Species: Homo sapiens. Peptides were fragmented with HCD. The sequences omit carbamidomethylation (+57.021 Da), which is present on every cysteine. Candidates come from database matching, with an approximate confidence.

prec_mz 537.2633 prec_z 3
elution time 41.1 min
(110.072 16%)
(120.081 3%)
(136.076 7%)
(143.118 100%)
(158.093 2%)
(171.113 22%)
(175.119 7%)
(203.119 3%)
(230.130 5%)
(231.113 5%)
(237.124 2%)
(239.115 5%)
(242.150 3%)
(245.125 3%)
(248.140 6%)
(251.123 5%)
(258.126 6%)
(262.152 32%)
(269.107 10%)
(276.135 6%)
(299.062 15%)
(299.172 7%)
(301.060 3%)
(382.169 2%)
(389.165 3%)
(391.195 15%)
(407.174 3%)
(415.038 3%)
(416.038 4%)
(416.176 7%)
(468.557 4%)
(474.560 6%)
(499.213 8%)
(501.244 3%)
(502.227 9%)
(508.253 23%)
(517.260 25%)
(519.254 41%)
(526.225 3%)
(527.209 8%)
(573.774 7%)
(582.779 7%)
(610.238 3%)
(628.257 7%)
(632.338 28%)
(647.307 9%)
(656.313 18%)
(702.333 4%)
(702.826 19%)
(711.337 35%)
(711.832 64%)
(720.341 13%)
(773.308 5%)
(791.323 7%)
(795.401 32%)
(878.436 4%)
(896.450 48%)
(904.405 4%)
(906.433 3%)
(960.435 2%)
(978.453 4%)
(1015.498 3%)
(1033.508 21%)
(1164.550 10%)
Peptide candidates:
#1 GLQFMHTYIQESR - 99%
Theoretical neutral mass: 1608.7719 Da; Matched intensity: 83%; Backbone bonds with an ion: 11 of 12; Protein match: Leucine-rich repeat-containing protein 39 (LRRC39, Q96DD0); Residues: 302-314; Species: Homo sapiens; Precursor neutral mass: 1608.768 Da; Order not shown by the fragments: G1-L2
Ions assigned:
Imm-H 110.07
Imm-F 120.08
Imm-Y 136.08
a2+ 143.12
y1-NH3+ 158.09
b2+ 171.11
y1+ 175.12
HT internal 239.12
LQ internal 242.15
y2-NH3+ 245.13
QF-CO internal 248.14
y4-H2O++ 251.12
y2+ 262.15
MH internal 269.11
QF internal 276.14
b3+ 299.17
y3+ 391.20
QFM internal 407.17
FMH internal 416.18
y4-H2O+ 501.24
y4-NH3+ 502.23
y8-H2O++ 508.25
y8++ 517.26
y4+ 519.25
y9-H2O++ 573.77
y9++ 582.78
y5+ 632.34
y10-H2O++ 647.31
y10++ 656.31
y11-H2O++ 711.34
y11-NH3++ 711.83
y11++ 720.34
y6+ 795.40
y7-H2O+ 878.44
y7+ 896.45
b8-H2O+ 960.44
b8+ 978.45
y8-H2O+ 1015.50
y8+ 1033.51
y9+ 1164.55